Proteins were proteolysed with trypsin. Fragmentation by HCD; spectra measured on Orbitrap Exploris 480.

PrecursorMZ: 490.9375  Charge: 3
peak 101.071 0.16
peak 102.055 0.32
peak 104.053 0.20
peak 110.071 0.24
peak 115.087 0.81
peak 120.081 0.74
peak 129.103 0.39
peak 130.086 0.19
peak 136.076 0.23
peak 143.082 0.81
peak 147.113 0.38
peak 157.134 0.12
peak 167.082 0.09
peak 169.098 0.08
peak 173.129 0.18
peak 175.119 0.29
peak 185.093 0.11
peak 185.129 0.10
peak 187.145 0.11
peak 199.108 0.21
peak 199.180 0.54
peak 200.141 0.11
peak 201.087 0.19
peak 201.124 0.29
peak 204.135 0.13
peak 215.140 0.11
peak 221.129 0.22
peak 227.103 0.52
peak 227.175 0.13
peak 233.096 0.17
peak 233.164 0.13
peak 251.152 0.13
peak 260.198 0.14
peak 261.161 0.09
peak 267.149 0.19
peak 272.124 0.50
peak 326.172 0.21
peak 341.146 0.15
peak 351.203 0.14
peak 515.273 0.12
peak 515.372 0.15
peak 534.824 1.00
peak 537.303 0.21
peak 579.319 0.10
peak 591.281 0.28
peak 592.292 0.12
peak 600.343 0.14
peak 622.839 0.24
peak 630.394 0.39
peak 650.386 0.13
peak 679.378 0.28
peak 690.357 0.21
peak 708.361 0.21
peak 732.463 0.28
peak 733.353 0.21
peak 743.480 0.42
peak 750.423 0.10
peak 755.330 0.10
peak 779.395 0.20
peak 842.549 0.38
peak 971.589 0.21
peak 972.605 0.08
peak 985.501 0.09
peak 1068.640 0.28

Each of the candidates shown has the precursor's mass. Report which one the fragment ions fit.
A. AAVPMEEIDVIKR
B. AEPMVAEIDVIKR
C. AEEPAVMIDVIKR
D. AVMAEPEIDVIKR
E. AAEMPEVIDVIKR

E; AAEMPEVIDVIKR. How many b and y ions match? 5 for A, 5 for B, 5 for C, 4 for D and 11 for E.

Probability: 0.99
Annotation: y9^2 (534.824), b2 (143.082), a2 (115.087), b3 (272.124), y6 (743.480), y5 (630.394), y7 (842.549), Imm-E (102.055), y1 (175.119), y9 (1068.640), y8 (971.589), PEV internal (326.172), Imm-M (104.053), y4 (515.372), y10^2 (600.343), y3-17^2 (200.141)
Probably mixed in: LHPENVAEDLFGK (3+, m/z 490.25): y1 (147.113), y2 (204.135), b2 (251.152), y3 (351.203), b6 (690.357), y6 (708.361), y7 (779.395)